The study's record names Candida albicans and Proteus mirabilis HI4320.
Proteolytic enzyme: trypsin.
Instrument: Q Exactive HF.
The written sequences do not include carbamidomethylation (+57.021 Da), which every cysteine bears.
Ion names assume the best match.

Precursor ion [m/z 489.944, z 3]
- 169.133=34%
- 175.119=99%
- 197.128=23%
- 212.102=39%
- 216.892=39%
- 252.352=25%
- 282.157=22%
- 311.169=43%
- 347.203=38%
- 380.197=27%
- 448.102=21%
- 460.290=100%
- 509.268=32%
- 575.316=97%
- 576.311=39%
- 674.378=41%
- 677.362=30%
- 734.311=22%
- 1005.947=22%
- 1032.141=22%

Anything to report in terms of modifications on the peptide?
No, nothing to report.

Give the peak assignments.
169.133: a2, 175.119: y1, 197.128: b2, 212.102: internal PN, 311.169: internal PNV, 347.203: y3, 460.290: y4, 509.268: b5, 575.316: y5, 674.378: y6, 677.362: b7-H2O

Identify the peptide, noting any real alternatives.
VPTPNVSVVDLTAR (0.99)

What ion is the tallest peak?
Peak at m/z 460.290, assigned y4: the last 4 residues (LTAR), charge 1+.

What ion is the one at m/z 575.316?
m/z 575.316 is assigned as y5, that is, the last 5 residues (DLTAR), charge 1+.

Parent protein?
Glyceraldehyde-3-phosphate dehydrogenase (gapA, B4EXT7, Proteus mirabilis), residues 233 to 246.